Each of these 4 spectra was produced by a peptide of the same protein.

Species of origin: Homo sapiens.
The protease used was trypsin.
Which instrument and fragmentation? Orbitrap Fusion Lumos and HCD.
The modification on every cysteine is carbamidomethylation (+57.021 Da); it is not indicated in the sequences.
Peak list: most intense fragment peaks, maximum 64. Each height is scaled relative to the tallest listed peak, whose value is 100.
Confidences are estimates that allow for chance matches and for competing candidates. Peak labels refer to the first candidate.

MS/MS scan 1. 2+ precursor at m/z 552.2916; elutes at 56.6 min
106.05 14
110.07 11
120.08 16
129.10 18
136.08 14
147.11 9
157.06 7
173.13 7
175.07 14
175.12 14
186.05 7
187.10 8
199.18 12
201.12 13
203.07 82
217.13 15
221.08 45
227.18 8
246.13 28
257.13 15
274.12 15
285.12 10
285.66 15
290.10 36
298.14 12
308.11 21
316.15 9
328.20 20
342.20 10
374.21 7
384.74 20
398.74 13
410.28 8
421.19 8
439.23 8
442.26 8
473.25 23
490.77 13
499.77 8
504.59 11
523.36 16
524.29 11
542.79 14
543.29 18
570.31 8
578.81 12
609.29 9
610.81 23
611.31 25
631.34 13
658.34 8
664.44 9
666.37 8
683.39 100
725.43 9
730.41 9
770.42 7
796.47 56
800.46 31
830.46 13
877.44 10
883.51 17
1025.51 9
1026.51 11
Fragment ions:
b(6): 683.39
y(2)-H2O: 203.07
b(7): 796.47
y(2): 221.08
y(3)-H2O: 290.10
a(2): 246.13
b(4): 473.25
y(3): 308.11
precursor-H2O²⁺: 543.29
b(8): 883.51
b(2): 274.12
b(5)²⁺: 285.66
y(1): 106.05
b(9)-H2O²⁺: 490.77
y(8): 830.46
internal LS: 201.12
b(7)²⁺: 398.74
internal IL-CO: 199.18
internal LSD-H2O: 298.14
b(6)²⁺: 342.20
internal LSD: 316.15
internal LKAP: 410.28
b(8)²⁺: 442.26
b(9)²⁺: 499.77
b(5): 570.31
b(6)-NH3: 666.37
y(4): 421.19
internal IL: 227.18
internal LS-CO: 173.13
Possible identities:
  CLKAPILSDS	0.99

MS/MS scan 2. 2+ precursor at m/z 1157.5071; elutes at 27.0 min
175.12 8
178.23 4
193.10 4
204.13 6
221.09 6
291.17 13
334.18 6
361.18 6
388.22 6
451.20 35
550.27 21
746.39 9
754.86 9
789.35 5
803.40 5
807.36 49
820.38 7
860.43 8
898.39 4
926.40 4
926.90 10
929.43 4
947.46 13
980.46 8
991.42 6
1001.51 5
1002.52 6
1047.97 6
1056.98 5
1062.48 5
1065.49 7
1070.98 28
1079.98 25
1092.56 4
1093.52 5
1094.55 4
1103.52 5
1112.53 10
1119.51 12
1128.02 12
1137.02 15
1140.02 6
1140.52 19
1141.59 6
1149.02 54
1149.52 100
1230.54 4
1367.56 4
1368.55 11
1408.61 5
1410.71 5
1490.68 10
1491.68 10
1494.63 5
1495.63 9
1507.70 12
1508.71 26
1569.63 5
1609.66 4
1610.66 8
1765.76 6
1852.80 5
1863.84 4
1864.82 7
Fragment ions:
y(4): 451.20
y(5): 550.27
y(3): 291.17
y(10): 947.46
y(12): 1119.51
y(7): 746.39
y(15) 13C: 1495.63
y(9): 860.43
b(8): 820.38
b(3): 334.18
y(2): 204.13
b(2): 221.09
y(11): 1062.48
y(8): 803.40
y(15): 1494.63
b(13): 1367.56
a(2): 193.10
y(19)²⁺: 926.40
y(13)-NH3: 1230.54
y(16): 1609.66
Possible identities:
  GYLEGGKDSCQGDSGGPVVCSGK	0.99

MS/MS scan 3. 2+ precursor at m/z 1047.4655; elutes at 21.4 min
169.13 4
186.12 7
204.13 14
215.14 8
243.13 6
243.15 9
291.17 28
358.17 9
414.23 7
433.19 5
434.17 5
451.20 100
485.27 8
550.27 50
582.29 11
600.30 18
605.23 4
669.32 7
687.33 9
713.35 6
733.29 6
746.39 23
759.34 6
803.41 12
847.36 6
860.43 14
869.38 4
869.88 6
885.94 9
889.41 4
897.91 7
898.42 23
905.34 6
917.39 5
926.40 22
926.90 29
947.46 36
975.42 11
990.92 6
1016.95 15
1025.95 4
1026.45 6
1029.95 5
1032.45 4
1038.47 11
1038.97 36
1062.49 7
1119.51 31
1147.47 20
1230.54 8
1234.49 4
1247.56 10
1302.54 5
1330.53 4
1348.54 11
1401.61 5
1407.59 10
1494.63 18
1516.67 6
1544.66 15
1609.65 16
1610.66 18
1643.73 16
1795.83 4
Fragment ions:
y(4): 451.20
y(5): 550.27
y(10): 947.46
y(12): 1119.51
y(19)²⁺ 13C: 926.90
y(3): 291.17
y(7): 746.39
y(19)²⁺: 926.40
b(11): 1147.47
b(6): 600.30
y(16) 13C: 1610.66
y(15): 1494.63
y(16): 1609.65
b(17): 1643.73
b(16): 1544.66
y(2): 204.13
y(9): 860.43
y(8): 803.41
b(14): 1348.54
b(6)-H2O: 582.29
b(9): 975.42
y(13): 1247.56
y(14): 1407.59
b(7): 687.33
internal GGK: 243.15
internal GGKD: 358.17
b(5): 485.27
a(2): 215.14
y(13)-NH3: 1230.54
y(2)-H2O: 186.12
y(11): 1062.49
b(7)-H2O: 669.32
b(2): 243.13
y(17)²⁺ 13C: 869.88
a(16): 1516.67
b(8): 847.36
y(20)²⁺: 990.92
y(4)-H2O: 433.19
y(19)-H2O²⁺: 917.39
y(4)-NH3: 434.17
b(12): 1234.49
y(17)²⁺: 869.38
b(10): 1032.45
b(14)-H2O: 1330.53
Possible identities:
  LEGGKDSCQGDSGGPVVCSGK	0.99

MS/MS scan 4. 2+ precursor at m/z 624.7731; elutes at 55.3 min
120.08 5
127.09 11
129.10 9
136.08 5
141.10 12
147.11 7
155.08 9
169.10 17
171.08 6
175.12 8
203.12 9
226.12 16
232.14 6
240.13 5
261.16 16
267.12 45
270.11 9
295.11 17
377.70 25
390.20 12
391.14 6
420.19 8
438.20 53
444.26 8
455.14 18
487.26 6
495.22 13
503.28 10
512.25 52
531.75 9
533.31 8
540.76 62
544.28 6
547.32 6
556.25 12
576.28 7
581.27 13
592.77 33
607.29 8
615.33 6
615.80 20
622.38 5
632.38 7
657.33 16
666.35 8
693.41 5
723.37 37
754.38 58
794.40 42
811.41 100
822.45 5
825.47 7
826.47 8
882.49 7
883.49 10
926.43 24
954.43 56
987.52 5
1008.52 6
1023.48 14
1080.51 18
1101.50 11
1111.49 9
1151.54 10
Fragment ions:
y(9): 954.43
a(2): 267.12
y(8): 794.40
y(7): 723.37
precursor-CH4SO²⁺: 592.77
b(3): 455.14
b(2): 295.11
y(3): 261.16
y(4): 390.20
y(10): 1101.50
y(5): 503.28
y(1)-H2O: 129.10
y(6): 666.35
y(1): 147.11
b(3)-CH4SO: 391.14
imm F: 120.08
imm Y: 136.08
Possible identities:
  M[Oxidation]FCAGYLEGGK	0.99

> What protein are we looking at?
Serine protease 1 (PRSS1, P00760, Bos taurus).

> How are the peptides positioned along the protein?
CLKAPILSDS (160-169), MFCAGYLEGGK (183-193), GYLEGGKDSCQGDSGGPVVCSGK (187-209), LEGGKDSCQGDSGGPVVCSGK (189-209).

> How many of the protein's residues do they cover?
The peptides cover 37 of the 246 residues, i.e. 15%.